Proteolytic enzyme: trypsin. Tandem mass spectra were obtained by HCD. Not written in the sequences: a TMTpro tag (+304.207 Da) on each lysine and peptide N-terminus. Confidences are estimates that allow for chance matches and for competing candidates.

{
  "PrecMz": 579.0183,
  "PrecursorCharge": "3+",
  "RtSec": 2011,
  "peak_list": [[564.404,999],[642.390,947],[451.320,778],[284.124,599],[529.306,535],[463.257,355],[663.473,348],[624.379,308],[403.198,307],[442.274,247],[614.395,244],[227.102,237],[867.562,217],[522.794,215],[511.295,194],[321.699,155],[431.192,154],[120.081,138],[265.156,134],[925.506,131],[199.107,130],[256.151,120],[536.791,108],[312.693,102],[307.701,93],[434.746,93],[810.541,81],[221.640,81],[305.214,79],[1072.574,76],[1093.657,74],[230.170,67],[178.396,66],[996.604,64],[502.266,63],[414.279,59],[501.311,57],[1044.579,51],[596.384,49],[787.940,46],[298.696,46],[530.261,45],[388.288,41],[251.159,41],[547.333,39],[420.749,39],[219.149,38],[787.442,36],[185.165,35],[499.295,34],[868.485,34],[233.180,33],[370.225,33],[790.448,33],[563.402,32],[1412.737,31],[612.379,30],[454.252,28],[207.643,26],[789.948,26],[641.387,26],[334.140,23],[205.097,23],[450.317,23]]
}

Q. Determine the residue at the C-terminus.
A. That is lysine (K).

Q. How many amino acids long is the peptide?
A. 10 residues long.

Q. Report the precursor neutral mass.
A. With 1.00728 as the proton mass, (m/z − 1.00728) × 3 = 1734.033 Da.

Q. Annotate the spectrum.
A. imm. F 120.081 | internal PE-CO 199.107 | internal GF 205.097 | b(1)²⁺ 221.640 | internal PE 227.102 | b(2)-H2O²⁺ 256.151 | b(2)²⁺ 265.156 | internal PEG 284.124 | cleaved tag 305.214 | b(3)-H2O²⁺ 312.693 | b(3)²⁺ 321.699 | internal EGF 334.140 | b(4)²⁺ 370.225 | a(1) 414.279 | internal PEGF 431.192 | b(5)²⁺ 434.746 | b(1) 442.274 | y(1) 451.320 | b(6)-H2O²⁺ 454.252 | b(6)²⁺ 463.257 | a(2) 501.311 | b(2)-H2O 511.295 | b(2) 529.306 | internal PEGFV 530.261 | b(7)²⁺ 536.791 | y(7)²⁺ 547.333 | y(2) 564.404 | a(3) 614.395 | b(3)-H2O 624.379 | b(3) 642.390 | y(3) 663.473 | y(4) 810.541 | y(5) 867.562 | b(5) 868.485 | b(6) 925.506 | y(6) 996.604 | a(7) 1044.579 | b(7) 1072.574 | y(7) 1093.657

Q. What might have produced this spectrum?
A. HSLPEGFVLK - 99%

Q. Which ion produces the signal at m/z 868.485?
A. What appears at m/z 868.485 is b(5), namely the first 5 residues (HSLPE), charge 1+.

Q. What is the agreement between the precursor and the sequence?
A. Computed m/z 579.0181, giving +0.3 ppm error.